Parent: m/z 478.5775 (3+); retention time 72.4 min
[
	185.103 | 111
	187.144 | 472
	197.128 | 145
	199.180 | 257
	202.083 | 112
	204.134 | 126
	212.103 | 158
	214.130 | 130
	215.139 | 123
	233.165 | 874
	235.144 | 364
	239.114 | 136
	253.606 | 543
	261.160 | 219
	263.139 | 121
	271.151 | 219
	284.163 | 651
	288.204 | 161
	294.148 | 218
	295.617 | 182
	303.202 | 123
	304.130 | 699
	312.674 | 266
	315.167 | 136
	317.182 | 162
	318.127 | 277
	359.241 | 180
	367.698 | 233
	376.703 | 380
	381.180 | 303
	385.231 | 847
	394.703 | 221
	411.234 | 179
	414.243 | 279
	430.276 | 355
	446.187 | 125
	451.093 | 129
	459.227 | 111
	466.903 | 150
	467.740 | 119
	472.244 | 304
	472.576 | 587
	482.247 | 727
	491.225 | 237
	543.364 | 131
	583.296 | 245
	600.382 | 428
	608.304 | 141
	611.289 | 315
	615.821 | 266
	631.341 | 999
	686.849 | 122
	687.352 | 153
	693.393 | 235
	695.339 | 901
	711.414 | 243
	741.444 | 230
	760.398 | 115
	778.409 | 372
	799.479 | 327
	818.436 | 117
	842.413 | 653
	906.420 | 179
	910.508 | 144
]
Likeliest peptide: RGGPNEAQGLAAIR and an aluminium ion in place of three protons (+23.958 Da), position not fixed by the fragments
Confidence: 0.90
Could also be: none found
Species: Chlorobaculum tepidum
Fragment ions:
- b5+, 482.247
- p-H2O+++, 472.576
- y6+, 600.382
- y4+, 430.276
- y8+, 799.479
- b6++, 318.127
- y7-NH3+, 711.414
- b3+, 271.151
- y3+, 359.241
- y2+, 288.204
- internal GGP, 212.103
- y5+, 543.364
- b2+, 214.130
- b9++, 446.187
- y9-H2O++, 467.740

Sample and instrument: Species: Chlorobaculum tepidum TLS. Experimental condition: material: whole cell lysate; time: 40 hours post incubation. Proteins were digested with trypsin. For these spectra the fragmentation method was HCD.